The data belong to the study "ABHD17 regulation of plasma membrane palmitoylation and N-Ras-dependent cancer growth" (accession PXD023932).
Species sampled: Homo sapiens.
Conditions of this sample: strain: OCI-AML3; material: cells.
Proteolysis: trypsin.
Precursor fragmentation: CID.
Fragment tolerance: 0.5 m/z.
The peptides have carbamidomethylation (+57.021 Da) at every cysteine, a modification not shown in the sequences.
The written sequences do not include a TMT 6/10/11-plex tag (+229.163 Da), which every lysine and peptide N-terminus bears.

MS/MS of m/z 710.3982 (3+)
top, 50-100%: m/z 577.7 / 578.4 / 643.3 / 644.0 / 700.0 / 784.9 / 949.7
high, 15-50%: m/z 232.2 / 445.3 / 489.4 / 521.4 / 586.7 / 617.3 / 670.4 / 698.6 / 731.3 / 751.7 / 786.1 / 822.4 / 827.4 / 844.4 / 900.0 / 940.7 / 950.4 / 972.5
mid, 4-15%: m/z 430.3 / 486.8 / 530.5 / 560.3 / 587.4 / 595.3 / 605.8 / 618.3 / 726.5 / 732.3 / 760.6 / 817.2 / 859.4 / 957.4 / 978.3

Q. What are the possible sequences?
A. SSVAADVISLLLNGDGGVGR
Confidence: 99%

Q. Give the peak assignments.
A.
y2	232.2
b7++	430.3
y5	445.3
b8++	486.8
y6	560.3
b10-H2O++	577.7
b10++	586.7
y7	617.3
y7 iso1	618.3
b11++	643.3
b12++	700.0
y8	731.3
y8 iso1	732.3
y9-NH3	827.4
y9	844.4
b7	859.4
b17++	900.0
b18-H2O++	940.7
b18++	949.7
y10	957.4
b8	972.5
b19++	978.3